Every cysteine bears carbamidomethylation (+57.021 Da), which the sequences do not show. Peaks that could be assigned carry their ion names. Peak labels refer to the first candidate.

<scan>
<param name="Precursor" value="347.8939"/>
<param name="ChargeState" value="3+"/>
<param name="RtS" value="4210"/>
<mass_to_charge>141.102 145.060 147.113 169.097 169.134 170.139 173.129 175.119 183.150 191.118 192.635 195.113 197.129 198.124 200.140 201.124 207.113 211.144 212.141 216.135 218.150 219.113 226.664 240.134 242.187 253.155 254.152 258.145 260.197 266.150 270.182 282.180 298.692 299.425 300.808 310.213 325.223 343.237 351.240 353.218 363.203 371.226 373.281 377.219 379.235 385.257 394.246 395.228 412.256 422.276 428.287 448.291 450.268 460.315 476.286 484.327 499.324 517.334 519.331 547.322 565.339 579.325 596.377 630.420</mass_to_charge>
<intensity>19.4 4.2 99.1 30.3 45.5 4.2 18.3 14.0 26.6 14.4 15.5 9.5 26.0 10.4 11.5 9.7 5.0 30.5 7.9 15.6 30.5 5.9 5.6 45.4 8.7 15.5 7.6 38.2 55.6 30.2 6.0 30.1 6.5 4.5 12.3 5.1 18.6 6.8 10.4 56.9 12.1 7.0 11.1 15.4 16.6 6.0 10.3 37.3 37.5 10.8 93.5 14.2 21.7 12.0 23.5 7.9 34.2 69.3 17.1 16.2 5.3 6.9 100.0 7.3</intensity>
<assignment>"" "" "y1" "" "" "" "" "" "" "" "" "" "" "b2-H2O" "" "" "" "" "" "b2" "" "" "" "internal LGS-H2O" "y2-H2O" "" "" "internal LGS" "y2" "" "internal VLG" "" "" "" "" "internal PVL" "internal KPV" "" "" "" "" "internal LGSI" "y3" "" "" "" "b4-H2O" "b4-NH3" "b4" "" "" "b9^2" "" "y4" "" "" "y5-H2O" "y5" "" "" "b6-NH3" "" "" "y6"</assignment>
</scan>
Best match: SKPVLGSIIK
Confidence: 0.99
Alternatives: none close
Theoretical neutral mass: 1040.6594 Da
Mass error: +0.5 ppm
Intensity explained: 39%
Protein match: phenylalanine 4-monooxygenase (Pah, A0ABK0L8C1)
Position in protein: 114-123

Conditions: The sample was obtained from Rattus norvegicus. Sample details: strain: Sprague-Dawley; material: liver; treatment: disulfiram; dose: 100 mg/kg body weight; medium: standard diet; time: 12 weeks. The peptides come from proteins digested with trypsin. Recorded with HCD fragmentation (instrument: Q Exactive).